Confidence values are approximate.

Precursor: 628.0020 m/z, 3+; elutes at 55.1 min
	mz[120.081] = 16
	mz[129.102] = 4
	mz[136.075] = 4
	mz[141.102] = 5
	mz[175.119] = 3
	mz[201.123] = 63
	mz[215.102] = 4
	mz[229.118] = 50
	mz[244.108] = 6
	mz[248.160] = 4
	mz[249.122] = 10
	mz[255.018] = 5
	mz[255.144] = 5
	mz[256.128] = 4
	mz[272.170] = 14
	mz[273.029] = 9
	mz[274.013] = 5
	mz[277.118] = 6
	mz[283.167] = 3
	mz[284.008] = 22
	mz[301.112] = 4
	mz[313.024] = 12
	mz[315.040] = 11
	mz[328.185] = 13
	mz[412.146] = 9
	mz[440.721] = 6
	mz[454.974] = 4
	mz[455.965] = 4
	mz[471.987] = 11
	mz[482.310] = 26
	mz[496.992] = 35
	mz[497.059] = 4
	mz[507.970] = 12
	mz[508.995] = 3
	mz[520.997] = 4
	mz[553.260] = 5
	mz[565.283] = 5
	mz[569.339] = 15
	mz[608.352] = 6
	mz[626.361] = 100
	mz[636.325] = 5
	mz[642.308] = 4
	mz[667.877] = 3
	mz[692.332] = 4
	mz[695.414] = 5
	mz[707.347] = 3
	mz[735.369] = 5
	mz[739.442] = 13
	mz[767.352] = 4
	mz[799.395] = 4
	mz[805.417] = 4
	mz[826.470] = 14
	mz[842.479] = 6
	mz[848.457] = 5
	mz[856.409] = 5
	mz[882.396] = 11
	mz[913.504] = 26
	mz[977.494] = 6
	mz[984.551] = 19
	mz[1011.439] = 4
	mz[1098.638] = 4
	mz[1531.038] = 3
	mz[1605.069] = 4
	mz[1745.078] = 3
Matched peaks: 175.12 -> y1+ +R, 272.17 -> y2+ +P, 482.31 -> y4+ +PL, 569.34 -> y5+ +S, 626.36 -> y6+ +G, 739.44 -> y7+ +L, 826.47 -> y8+ +S, 913.50 -> y9+ +S, 984.55 -> y10+ +A, 229.12 -> b2+ +DL, 328.19 -> b3+ +V, 255.14 -> y2-NH3+, 608.35 -> y6-H2O+, 667.88 -> y14-H2O++, 767.35 -> b8-H2O+, 201.12 -> a2+, 215.10 -> internal VD, 256.13 -> internal SPA
Likeliest peptide: DLVDSPASLASSLGSPLPR (confidence 0.99)
Matched intensity: 55%
Cleavages seen: 11 of 18
Order not shown by the fragments: D1-L2, D4-L9, P16-L17

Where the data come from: The analysed material came from Homo sapiens. Peptides were produced with trypsin as the protease. Precursors were fragmented using HCD.